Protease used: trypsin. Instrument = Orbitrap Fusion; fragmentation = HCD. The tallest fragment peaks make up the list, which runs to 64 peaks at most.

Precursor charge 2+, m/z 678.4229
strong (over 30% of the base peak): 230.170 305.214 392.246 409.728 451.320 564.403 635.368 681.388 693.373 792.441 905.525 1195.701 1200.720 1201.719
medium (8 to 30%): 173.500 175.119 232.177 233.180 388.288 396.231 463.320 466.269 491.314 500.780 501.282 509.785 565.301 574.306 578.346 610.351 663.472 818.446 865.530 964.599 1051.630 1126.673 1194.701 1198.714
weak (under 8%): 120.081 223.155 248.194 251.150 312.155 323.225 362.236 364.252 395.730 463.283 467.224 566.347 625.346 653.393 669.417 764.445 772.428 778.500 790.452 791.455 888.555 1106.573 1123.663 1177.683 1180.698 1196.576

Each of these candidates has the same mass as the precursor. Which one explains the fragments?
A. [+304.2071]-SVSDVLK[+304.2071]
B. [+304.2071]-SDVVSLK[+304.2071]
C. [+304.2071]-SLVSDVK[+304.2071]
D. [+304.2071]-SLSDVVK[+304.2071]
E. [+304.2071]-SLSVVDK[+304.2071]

Choice A, [+304.2071]-SVSDVLK[+304.2071]. Matched ions (b and y): 12 for A, 6 for B, 4 for C, 4 for D and 5 for E.

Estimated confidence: 0.99
Peak labels: 305.21 whole tag | 364.25 a1 | 392.25 b1 | 451.32 y1 | 463.32 a2 | 491.31 b2 | 564.40 y2 | 578.35 b3 | 663.47 y3 | 669.42 prec-H2O++ | 693.37 b4 | 764.45 a5 | 778.50 y4 | 792.44 b5 | 865.53 y5 | 905.53 b6 | 964.60 y6